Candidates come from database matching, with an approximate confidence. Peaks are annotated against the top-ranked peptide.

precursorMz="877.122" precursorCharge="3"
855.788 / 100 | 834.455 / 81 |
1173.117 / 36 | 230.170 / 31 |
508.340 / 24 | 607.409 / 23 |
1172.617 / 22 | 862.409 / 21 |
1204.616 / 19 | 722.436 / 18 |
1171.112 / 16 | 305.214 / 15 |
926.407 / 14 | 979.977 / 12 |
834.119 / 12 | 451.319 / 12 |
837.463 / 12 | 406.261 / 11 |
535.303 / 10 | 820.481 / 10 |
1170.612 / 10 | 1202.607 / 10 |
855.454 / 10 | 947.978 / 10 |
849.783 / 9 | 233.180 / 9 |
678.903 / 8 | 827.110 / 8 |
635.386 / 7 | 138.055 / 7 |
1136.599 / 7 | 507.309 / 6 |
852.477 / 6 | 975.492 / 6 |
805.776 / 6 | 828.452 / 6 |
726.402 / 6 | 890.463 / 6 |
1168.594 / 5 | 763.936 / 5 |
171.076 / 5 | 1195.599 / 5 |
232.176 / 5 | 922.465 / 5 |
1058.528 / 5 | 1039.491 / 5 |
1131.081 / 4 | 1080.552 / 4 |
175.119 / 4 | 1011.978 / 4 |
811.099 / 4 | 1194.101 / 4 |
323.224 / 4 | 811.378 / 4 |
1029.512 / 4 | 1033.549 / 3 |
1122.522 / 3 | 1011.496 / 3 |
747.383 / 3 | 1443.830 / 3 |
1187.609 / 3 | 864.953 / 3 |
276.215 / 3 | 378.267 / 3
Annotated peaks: 451.319 is y1+ +K[TMTpro], 508.340 is y2+ +G, 607.409 is y3+ +V, 722.436 is y4+ +D, 837.463 is y5+ +D, 635.386 is y6++ +K[TMTpro], 678.903 is y7++ +S, 1443.830 is y8+ +S, 852.477 is y10++ +LM[Oxidation], 406.261 is b1+ +[TMTpro]-T, 535.303 is b2+ +E, 811.378 is b4+ +M[Oxidation]E, 926.407 is b5+ +D, 1039.491 is b6+ +L, 1011.978 is b12++, 820.481 is y10-CH4SO++, 747.383 is b4-CH4SO+, 862.409 is b5-CH4SO+, 975.492 is b6-CH4SO+, 1122.522 is b7-CH4SO+, 378.267 is a1+, 507.309 is a2+, 1011.496 is a6+, 855.788 is prec-CH4SO+++, 305.214 is tag ion
Peptide candidates:
1. [TMTpro]-TEM[Oxidation]EDLM[Oxidation]SSK[TMTpro]DDVGK[TMTpro]	0.99
Chemical formula: C91[13C]21H188N20[15N]6O40S2
Calculated monoisotopic mass: 2628.3444 Da
Matched intensity: 45%
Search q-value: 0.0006
Taxon: Homo sapiens
Stretches of unproven order: M3-E4

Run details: The sample originates from Homo sapiens. Proteolytic enzyme: trypsin. Instrument: Orbitrap Exploris 480; fragmentation: HCD.